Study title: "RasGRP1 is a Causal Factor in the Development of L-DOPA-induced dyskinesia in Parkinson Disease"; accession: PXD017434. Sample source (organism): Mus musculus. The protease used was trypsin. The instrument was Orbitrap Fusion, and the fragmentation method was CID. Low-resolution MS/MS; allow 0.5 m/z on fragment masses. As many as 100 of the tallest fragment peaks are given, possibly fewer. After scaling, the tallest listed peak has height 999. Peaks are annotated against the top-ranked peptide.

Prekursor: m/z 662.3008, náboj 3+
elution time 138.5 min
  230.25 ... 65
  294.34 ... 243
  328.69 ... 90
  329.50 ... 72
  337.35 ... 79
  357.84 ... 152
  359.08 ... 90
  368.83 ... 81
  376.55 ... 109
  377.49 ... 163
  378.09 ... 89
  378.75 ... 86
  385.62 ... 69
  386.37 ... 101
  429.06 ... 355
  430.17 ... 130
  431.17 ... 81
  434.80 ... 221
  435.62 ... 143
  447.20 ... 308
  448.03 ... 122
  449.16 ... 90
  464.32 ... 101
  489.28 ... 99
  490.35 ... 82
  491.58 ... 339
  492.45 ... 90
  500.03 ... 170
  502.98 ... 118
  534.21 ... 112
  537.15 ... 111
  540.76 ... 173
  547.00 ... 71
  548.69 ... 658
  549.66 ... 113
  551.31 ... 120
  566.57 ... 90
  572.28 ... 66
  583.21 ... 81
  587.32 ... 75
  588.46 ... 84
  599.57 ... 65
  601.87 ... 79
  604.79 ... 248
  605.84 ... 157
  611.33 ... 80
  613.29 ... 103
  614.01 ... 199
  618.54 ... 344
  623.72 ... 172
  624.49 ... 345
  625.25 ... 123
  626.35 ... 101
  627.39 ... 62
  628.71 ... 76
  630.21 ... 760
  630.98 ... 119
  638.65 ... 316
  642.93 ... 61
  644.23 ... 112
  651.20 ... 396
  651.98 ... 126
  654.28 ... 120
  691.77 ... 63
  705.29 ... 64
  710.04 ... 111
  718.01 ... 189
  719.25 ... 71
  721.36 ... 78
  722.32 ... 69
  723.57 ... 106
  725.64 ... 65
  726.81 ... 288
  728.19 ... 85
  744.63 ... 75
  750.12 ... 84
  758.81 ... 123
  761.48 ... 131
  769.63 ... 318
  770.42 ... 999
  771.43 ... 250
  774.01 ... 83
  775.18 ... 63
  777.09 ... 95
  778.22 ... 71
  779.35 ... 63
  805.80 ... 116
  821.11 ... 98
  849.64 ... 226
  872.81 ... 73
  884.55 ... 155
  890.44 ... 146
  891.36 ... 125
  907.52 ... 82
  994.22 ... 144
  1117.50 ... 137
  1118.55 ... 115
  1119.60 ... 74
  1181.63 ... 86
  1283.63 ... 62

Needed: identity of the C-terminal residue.
Lysine (K)

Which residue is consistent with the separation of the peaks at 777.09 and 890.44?
The gap amounts to 113.35; the matching residue is leucine or isoleucine (L/I) at residue mass 113.08.

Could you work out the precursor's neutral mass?
1983.881 Da [(m/z − 1.00728) × 3].

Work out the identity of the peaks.
* 294.34 = y3^2
* 385.62 = y5-H3PO4^2
* 429.06 = b4-H2O
* 430.17 = b4-H2O 13C
* 447.20 = b4
* 448.03 = b4 13C
* 491.58 = y6^2
* 502.98 = b9^2
* 534.21 = b5
* 548.69 = y7^2
* 587.32 = y3
* 604.79 = y8^2
* 644.23 = b6-H2O
* 651.20 = b12-H3PO4^2
* 769.63 = y11^2
* 777.09 = b7
* 805.80 = y12^2 or b14^2
* 890.44 = b8
* 1117.50 = b10
* 1118.55 = b10 13C

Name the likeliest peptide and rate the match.
(ac)-MDSASQDINLNS(ph)PNK(tmt)
How sure: 0.99
Next best: none

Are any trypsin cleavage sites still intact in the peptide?
No missed sites.